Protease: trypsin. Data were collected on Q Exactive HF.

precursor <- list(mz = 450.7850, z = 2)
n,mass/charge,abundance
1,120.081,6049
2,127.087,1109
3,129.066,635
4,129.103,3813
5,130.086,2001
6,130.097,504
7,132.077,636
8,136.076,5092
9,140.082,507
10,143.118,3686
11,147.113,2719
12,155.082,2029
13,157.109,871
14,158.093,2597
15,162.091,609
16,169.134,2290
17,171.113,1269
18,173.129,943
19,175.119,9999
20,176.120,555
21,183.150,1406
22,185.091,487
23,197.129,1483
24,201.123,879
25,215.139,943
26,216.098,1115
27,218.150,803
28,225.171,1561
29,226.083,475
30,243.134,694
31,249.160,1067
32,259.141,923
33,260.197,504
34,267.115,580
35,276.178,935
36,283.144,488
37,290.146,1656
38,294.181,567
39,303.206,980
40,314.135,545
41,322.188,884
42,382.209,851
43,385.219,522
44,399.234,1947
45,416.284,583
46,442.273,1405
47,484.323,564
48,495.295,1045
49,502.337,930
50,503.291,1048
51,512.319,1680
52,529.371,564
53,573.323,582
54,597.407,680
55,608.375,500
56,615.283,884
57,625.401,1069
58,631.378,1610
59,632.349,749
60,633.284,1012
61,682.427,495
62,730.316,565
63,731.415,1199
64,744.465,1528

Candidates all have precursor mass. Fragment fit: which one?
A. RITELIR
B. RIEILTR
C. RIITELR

B fits best.

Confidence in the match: confident, 99%
Fragment matches: 157.109 (y1-H2O+), 158.093 (y1-NH3+), 175.119 (y1+), 176.120 (y1+ isotope), 259.141 (y2-NH3+), 382.209 (b3-NH3+), 399.234 (b3+), 442.273 (precursor-NH3++), 484.323 (y4-H2O+), 495.295 (b4-NH3+), 502.337 (y4+), 512.319 (b4+), 597.407 (a5+), 608.375 (b5-NH3+), 625.401 (b5+), 631.378 (y5+), 744.465 (y6+)